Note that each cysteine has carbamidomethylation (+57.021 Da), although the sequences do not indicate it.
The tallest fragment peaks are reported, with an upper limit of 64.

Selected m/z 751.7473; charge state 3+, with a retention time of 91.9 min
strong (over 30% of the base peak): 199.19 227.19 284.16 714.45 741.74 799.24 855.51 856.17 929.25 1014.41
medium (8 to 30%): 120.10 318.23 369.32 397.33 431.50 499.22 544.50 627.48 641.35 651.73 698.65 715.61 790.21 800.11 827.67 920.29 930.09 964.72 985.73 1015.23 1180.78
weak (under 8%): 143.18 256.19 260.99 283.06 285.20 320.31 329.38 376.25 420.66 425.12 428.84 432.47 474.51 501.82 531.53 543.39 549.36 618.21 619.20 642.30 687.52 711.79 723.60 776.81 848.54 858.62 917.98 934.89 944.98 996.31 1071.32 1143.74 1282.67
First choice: ILGLFLDSITTDHISPAGNIR (99%)
Molecular formula: C101H165N27O31; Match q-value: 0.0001; Order taken from the database: S8-I9, T11-D12, P16-R21
Explained peaks: F immonium = 120.10 | a2 = 199.19 | b2 = 227.19 | a3 = 256.19 | b3 = 284.16 | a4 = 369.32 | b4 = 397.33 | b5 = 544.50 | y6 = 627.48 | y12++ = 641.35 | y18-H2O+++ or y18-NH3+++ = 651.73 | y7 = 714.45 | y7 isotope = 715.61 | y14++ = 741.74 | y15-H2O++ = 790.21 | y15++ = 799.24 | y8 = 827.67 | y16++ = 855.51 | y17-H2O++ = 920.29 | y17++ = 929.25 | y9 = 964.72 | y18++ = 985.73 | y19++ = 1014.41 | y11 = 1180.78

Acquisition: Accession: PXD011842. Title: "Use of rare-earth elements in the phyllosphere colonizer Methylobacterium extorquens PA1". The sample derives from Methylorubrum extorquens PA1. The sample: strain: PA1; material: bacterial cells. Digested with trypsin. MS2 spectra: HCD, acquired on Orbitrap Fusion. Fragments were measured at unit resolution, so match them within 0.5 m/z.